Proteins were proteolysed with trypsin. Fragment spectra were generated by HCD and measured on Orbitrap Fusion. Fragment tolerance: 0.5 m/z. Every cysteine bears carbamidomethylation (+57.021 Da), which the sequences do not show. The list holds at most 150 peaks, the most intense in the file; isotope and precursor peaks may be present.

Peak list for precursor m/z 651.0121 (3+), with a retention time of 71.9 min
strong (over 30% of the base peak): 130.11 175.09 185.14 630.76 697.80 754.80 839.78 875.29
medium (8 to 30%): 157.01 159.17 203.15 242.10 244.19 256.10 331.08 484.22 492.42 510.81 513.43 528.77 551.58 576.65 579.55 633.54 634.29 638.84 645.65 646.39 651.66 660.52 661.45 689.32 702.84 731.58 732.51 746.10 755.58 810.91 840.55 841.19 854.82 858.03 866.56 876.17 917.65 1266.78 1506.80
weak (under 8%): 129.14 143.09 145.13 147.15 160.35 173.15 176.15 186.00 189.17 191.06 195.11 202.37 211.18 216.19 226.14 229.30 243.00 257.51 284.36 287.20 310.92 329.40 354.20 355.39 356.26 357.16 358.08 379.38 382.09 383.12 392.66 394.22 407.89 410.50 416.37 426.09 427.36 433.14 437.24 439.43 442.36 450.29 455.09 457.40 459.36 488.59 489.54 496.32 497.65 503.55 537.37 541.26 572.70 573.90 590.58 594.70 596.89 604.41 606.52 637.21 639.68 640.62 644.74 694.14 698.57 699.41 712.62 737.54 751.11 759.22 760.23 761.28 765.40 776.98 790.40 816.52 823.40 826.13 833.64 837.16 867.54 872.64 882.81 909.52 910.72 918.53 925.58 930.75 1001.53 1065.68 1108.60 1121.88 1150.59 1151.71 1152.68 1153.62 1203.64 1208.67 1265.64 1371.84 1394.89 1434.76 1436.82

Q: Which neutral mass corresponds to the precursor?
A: Result 1950.014 Da; calc: (m/z − 1.00728) × 3.

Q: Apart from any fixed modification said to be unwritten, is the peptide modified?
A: No, none to report.

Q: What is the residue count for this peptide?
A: 18 residues long.

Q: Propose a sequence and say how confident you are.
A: TTAGINQGGSFWAFRLPK (confidence 99%)

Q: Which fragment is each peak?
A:
| m/z | ion |
|---|---|
| 130.11 | y1-NH3+ |
| 147.15 | y1+ |
| 159.17 | imm(W) |
| 175.09 | a2+ |
| 185.14 | b2-H2O+ |
| 203.15 | b2+ |
| 244.19 | y2+ |
| 256.10 | b3-H2O+ |
| 331.08 | b4+ or y5++ |
| 513.43 | y4+ |
| 576.65 | y9++ |
| 633.54 | y11++ |
| 646.39 | b13++ |
| 660.52 | y5+ |
| 697.80 | y12++ |
| 731.58 | y6+ |
| 732.51 | y6+ 13C |
| 754.80 | y13++ |
| 810.91 | y14++ |
| 839.78 | y15++ |
| 854.82 | b16++ |
| 875.29 | y16++ |
| 917.65 | y7+ |
| 918.53 | y7+ 13C |
| 1151.71 | y9+ |
| 1152.68 | y9+ 13C |
| 1208.67 | y10+ |
| 1265.64 | y11+ |